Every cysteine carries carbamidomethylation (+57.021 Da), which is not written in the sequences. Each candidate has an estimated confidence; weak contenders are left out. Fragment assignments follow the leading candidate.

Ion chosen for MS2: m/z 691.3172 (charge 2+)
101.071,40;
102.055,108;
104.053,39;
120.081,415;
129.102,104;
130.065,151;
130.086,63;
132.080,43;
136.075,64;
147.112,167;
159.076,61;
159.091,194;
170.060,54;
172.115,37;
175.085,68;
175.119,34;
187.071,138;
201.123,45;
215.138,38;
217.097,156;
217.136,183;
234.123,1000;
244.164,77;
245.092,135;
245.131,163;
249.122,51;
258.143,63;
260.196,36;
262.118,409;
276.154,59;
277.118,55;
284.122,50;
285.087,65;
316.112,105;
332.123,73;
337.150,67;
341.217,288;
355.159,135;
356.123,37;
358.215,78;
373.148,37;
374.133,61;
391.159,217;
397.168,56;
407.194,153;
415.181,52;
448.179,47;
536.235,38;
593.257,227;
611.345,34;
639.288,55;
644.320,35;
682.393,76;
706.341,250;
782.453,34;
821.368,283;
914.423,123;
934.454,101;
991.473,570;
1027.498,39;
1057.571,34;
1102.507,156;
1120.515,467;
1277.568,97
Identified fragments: 102.06 -> immonium E, 104.05 -> immonium M, 120.08 -> immonium F, 129.10 -> y1-18, 130.09 -> y1-17, 147.11 -> y1, 159.08 -> internal EG-28, 187.07 -> internal EG, 234.12 -> a2, 245.09 -> b2-17, 249.12 -> internal FE-28, 258.14 -> y2-18, 262.12 -> b2, 276.15 -> y2, 277.12 -> internal FE, 373.15 -> b3-18, 374.13 -> b3-17, 391.16 -> b3, 407.19 -> y3, 415.18 -> internal EGLD, 448.18 -> b4, 536.24 -> y4, 593.26 -> y5, 706.34 -> y6, 821.37 -> y7, 934.45 -> y8, 991.47 -> y9, 1102.51 -> y10-18, 1120.52 -> y10
First choice: NFEGLDLGQ(+0.98)MEK [99%]
Modified residues: deamidation on Q9 | Formula: C59H92N14O22S | Monoisotopic mass: 1380.6231 Da | Precursor mass error: -2.4 ppm | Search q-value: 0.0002 | Precursor neutral mass: 1380.620 Da | Stretches of unproven order: N1-F2

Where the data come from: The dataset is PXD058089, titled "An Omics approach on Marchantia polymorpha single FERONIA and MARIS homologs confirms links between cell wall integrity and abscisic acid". The sample was obtained from Marchantia polymorpha. Conditions of this sample: run type: fraction series; material: thallus with rhizoids; pooled conditions: Tak-1, Tak-2, Mpfer-1, Mpmri-1; extract: strong cation exchange fractionation; fraction: SCX fraction 5. The peptides result from digestion with trypsin. Fragment spectra were generated by HCD and measured on Q Exactive Plus.